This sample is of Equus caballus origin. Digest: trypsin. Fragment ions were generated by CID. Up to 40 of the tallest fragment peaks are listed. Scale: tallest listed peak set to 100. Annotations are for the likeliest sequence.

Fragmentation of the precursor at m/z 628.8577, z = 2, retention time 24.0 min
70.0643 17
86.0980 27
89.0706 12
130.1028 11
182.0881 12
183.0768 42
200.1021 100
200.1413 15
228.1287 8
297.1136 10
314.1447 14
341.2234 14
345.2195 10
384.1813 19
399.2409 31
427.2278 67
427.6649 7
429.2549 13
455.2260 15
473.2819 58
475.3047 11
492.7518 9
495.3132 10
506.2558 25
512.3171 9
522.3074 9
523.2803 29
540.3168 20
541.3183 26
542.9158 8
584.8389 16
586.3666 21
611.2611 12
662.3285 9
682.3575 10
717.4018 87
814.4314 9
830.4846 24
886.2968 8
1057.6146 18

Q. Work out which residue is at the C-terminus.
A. Arginine (R)

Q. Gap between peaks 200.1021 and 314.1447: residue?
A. Taking the difference yields 114.0426, in agreement with asparagine (N), residue mass 114.0429.

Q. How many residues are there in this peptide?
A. 12 amino acid residues.

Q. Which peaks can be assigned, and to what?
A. y3 345.2195; y5 473.2819; y6 586.3666; y7 717.4018; y8 830.4846; y10 1057.6146; b2 200.1021; b3 314.1447; b4 427.2278; b5 540.3168; b2-NH3 183.0768; b3-NH3 297.1136; b5-H2O 522.3074; b5-NH3 523.2803; a5 512.3171; imm L/I 86.0980

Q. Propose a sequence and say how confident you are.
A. AQNLIMLGALGR
Chance of being right: 99%

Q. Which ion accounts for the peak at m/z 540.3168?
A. m/z 540.3168 corresponds to b5, i.e. the first 5 residues (AQNLI), charge 1+.

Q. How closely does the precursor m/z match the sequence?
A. The theoretical value, m/z 628.8608, yields a relative error of -5.0 ppm.

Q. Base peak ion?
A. m/z 200.1021, ion b2, the first 2 residues (AQ), charge 1+.

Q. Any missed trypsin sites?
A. No site was missed.